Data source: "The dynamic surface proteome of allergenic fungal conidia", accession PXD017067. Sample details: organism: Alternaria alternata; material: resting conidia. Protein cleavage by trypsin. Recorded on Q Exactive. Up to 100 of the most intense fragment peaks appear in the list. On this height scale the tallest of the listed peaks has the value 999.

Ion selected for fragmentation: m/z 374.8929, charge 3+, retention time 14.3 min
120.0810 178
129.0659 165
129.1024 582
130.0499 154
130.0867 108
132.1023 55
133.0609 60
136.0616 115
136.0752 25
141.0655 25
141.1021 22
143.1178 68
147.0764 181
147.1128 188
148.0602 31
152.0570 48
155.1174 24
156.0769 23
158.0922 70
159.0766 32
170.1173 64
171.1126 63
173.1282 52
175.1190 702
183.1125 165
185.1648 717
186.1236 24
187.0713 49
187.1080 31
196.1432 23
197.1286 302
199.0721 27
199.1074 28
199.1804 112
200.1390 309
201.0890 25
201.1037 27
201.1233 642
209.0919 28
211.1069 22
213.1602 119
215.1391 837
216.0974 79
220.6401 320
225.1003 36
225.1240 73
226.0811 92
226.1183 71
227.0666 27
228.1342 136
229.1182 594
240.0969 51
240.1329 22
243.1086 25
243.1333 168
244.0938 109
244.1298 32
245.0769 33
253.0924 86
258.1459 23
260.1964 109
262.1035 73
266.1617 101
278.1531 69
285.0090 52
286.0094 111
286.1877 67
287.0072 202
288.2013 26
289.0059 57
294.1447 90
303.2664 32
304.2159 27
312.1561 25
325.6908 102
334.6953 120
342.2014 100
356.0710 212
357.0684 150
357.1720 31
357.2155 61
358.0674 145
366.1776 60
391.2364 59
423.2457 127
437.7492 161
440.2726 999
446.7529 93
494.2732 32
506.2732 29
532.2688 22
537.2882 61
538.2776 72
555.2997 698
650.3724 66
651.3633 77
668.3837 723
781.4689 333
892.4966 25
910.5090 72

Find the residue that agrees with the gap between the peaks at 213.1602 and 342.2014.
With a residue mass of 129.0426, glutamate (E) matches the gap of 129.0412.

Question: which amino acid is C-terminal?
Arginine, i.e. R.

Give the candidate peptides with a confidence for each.
IVEIIDHKR
Match probability: 99%

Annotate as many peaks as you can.
y1-17: 158.0922
y1: 175.1190
a2: 185.1648
internal VE-28: 201.1233
internal VE-18: 211.1069
b2: 213.1602
internal EI-28: 215.1391
y3^2: 220.6401
internal DH-28: 225.1003
internal EI-18: 225.1240
internal VE: 229.1182
internal EI: 243.1333
internal DH: 253.0924
internal HK: 266.1617
y4^2: 278.1531
y2-17: 286.1877
y5-18^2: 325.6908
y5^2: 334.6953
b3: 342.2014
internal IDH: 366.1776
y6^2: 391.2364
y3-17: 423.2457
y3: 440.2726
y7-18^2: 446.7529
internal IDHK: 494.2732
y4-18: 537.2882
y4-17: 538.2776
y4: 555.2997
y5-18: 650.3724
y5-17: 651.3633
y5: 668.3837
y6: 781.4689
y7-18: 892.4966
y7: 910.5090

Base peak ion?
The ion y3 accounts for m/z 440.2726: the last 3 residues (HKR), charge 1+.

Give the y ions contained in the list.
y1, y3, y4, y5, y6 and y7.

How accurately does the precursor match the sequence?
The computed m/z is 374.8925; the error is therefore +1.0 ppm.